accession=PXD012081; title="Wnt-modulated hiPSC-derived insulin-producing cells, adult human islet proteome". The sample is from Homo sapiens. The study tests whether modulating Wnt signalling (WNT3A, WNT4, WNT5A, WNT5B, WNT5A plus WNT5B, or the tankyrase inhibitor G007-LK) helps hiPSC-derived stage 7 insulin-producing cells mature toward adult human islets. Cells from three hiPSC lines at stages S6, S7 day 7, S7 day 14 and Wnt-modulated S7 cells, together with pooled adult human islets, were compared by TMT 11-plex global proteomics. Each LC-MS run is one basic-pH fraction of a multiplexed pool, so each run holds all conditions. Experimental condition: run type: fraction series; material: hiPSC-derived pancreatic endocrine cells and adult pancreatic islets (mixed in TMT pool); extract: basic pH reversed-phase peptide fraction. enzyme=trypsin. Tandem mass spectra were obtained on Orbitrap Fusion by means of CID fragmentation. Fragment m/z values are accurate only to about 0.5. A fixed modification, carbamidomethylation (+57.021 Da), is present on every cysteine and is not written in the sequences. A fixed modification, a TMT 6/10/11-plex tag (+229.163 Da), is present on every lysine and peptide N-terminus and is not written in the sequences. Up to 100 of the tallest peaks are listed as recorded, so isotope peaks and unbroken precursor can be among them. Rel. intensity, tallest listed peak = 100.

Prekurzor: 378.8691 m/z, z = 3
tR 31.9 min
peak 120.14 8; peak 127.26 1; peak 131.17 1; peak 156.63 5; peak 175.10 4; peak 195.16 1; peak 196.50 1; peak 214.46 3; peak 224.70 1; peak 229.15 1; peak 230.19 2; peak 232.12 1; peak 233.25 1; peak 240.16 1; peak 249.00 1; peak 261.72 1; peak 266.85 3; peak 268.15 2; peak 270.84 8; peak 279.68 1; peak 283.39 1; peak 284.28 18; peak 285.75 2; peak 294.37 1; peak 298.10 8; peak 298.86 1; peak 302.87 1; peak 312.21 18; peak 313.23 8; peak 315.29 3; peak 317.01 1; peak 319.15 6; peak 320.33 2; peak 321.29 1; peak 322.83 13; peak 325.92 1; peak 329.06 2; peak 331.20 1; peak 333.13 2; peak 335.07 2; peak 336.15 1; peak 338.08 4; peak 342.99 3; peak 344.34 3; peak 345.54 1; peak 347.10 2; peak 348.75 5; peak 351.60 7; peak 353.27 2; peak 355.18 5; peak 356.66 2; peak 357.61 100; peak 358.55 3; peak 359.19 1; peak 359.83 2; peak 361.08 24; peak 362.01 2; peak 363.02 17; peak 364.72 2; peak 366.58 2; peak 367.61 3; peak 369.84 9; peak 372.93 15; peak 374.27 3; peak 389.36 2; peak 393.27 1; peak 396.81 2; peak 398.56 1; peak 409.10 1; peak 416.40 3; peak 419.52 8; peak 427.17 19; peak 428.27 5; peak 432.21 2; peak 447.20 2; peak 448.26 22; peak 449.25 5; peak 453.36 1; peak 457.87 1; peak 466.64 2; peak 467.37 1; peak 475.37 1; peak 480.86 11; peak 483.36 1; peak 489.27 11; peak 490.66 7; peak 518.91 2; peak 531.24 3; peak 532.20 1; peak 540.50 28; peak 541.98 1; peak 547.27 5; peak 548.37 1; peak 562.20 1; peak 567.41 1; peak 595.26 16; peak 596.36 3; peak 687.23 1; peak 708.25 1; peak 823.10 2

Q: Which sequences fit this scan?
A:
1. M[Oxidation]AFLDHR (probable)

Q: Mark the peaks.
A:
120.14: F immonium
156.63: y2++
175.10: y1+
270.84: y4++
312.21: y2+
344.34: y5++
372.93: p-H2O+++
427.17: y3+
428.27: y3+ 13C
448.26: b2+
449.25: b2+ 13C
480.86: b6++
595.26: b3+
596.36: b3+ 13C

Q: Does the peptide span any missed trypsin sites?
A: No site was missed.

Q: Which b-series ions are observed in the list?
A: b2, b3 and b6.

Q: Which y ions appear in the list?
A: y1, y2, y3, y4 and y5.

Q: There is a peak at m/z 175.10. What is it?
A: For m/z 175.10, the assignment is y1+: the last residue (R), charge 1+.